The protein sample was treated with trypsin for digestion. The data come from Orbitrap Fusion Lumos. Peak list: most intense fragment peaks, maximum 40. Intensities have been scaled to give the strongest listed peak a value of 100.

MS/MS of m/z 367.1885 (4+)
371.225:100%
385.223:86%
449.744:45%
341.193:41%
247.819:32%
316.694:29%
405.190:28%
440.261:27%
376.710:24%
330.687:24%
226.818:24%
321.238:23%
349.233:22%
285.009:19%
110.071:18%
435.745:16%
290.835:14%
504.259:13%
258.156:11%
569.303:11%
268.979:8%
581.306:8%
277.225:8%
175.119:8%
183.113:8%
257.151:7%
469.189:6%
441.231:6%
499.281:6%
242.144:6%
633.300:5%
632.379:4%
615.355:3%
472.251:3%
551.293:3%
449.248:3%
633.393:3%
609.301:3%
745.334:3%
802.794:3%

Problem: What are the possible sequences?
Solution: (+304.21)-RGNHEVM(+15.99)M(+15.99)R
Estimated probability: 98%

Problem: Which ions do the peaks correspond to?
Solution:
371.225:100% n/a
385.223:86% b4^2
449.744:45% b5^2
341.193:41% n/a
247.819:32% n/a
316.694:29% b3^2
405.190:28% y3-64
440.261:27% n/a
376.710:24% b4-17^2
330.687:24% n/a
226.818:24% n/a
321.238:23% n/a
349.233:22% n/a
285.009:19% n/a
110.071:18% H immonium
435.745:16% n/a
290.835:14% n/a
504.259:13% y4-64
258.156:11% y2-64
569.303:11% n/a
268.979:8% n/a
581.306:8% n/a
277.225:8% n/a
175.119:8% y1
183.113:8% n/a
257.151:7% b4^3
469.189:6% y3
441.231:6% b5-17^2
499.281:6% b6^2
242.144:6% n/a
633.300:5% y5-64
632.379:4% b3
615.355:3% b3-17
472.251:3% n/a
551.293:3% n/a
449.248:3% n/a
633.393:3% n/a
609.301:3% n/a
745.334:3% n/a
802.794:3% n/a

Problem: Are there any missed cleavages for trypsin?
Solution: 1: after R1.

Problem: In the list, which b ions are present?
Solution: b3, b4, b5 and b6.

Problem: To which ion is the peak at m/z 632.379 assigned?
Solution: m/z 632.379, ion b3, the first 3 residues (RGN), charge 1+.